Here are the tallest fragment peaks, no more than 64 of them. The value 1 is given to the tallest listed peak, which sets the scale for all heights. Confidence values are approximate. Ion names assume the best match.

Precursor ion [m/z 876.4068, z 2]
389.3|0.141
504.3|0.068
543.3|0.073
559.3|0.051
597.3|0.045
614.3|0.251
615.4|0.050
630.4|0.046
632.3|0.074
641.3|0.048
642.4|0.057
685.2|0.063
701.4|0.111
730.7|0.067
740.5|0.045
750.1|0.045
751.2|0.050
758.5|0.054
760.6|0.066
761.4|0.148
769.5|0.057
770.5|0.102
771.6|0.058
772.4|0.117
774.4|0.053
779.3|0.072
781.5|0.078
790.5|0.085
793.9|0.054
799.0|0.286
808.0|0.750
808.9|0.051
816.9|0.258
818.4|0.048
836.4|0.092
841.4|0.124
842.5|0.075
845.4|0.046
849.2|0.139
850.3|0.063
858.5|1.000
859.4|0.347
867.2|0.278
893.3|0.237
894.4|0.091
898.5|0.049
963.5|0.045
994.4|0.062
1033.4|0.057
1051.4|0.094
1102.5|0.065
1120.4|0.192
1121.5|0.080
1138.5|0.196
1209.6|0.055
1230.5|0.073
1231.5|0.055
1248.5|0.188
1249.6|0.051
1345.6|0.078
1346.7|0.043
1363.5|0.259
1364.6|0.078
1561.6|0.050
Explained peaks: 389.3 is y4, 504.3 is y5 +D, 632.3 is y6 +Q, 779.3 is y7 +F, 836.4 is y8 +G, 893.3 is y9 +G, 994.4 is y10 +T, 1051.4 is y11 +G, 1138.5 is y12 +S, 1209.6 is y13 +A, 543.3 is b5, 614.3 is b6 +A, 701.4 is b7 +S, 1248.5 is b13, 1363.5 is b14 +D, 1561.6 is b16 +PT, 818.4 is y8-18, 1033.4 is y11-18, 597.3 is b6-17, 740.5 is b8-18, 841.4 is b9-18, 898.5 is b10-18, 1102.5 is b12-18, 1230.5 is b13-18, 1345.6 is b14-18, 1120.4 is b12 or y12-18, 867.2 is parent-18^2+, 615.4 is b6 M+1, 894.4 is y9 M+1, 1249.6 is b13 M+1, 1364.6 is b14 M+1
Likeliest peptide: LVNDTASGTGGFQDPTAT [very strong, 99%]
Modifications: none | Calculated mass: 1750.8010 Da | Precursor error: -1.1 ppm | Cleavages seen: 11 of 17 | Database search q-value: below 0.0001 | Protein's organism: Magallana gigas | Measured neutral mass: 1750.799 Da | Order not shown by the fragments: L1-T5, P15-T16, A17-T18

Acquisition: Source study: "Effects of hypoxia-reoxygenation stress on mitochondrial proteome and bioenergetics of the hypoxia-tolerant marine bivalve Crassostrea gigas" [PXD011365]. Species sampled: Magallana gigas. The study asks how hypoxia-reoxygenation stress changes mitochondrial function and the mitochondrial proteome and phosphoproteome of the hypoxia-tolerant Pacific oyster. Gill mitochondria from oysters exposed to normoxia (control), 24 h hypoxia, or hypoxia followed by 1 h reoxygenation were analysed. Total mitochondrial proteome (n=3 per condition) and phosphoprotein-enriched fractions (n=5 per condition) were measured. The sample: material: gill mitochondria; extract: phosphoprotein-enriched mitochondrial proteins. Digestion: trypsin. Low-resolution MS/MS; allow 0.5 m/z on fragment masses.